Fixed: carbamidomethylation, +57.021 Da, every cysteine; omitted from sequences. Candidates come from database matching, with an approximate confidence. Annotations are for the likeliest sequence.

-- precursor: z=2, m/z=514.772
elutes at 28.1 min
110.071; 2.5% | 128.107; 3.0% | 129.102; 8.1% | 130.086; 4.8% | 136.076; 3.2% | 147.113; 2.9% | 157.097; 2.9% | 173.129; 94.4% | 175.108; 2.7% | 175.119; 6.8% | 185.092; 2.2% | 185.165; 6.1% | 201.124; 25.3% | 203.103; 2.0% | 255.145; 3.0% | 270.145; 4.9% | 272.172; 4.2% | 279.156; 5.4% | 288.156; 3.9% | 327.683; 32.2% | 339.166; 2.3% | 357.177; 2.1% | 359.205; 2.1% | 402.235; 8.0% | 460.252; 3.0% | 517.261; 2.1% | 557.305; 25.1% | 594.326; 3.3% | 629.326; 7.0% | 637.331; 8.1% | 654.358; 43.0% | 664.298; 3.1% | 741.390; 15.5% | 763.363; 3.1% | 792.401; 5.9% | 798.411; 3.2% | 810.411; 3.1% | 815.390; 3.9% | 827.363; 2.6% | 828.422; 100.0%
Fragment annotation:
ion	m/z
int. SP-CO	157.097
a2	173.129
y1	175.119
int. SP	185.092
b2	201.124
y2-NH3	255.145
b3-H2O	270.145
y2	272.172
y5(2+)	279.156
b3	288.156
y6(2+)	327.683
b4-H2O	357.177
y3	359.205
y4	460.252
y5	557.305
y6-NH3	637.331
y6	654.358
y7	741.390
y8-H2O	810.411
y8	828.422
Likeliest peptide: TVSSPPTSPR
Assignment confidence: secure
Alternatives: none close
Mods: none
Chemical formula: C43H73N13O16
Theoretical neutral mass: 1027.5298 Da
Cleavages seen: 8 of 9
Protein's organism: Homo sapiens
Order not fixed by the main ion series: T1-V2

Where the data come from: The sample originates from Homo sapiens. Conditions of this sample: clinical group: histologically normal; time: fetal; material: placenta; extract: basic reversed-phase peptide fractionation; method: basic reversed-phase fractionation, LTQ Orbitrap Elite; fraction: 09. The sample was digested using trypsin. Ion dissociation was performed by HCD.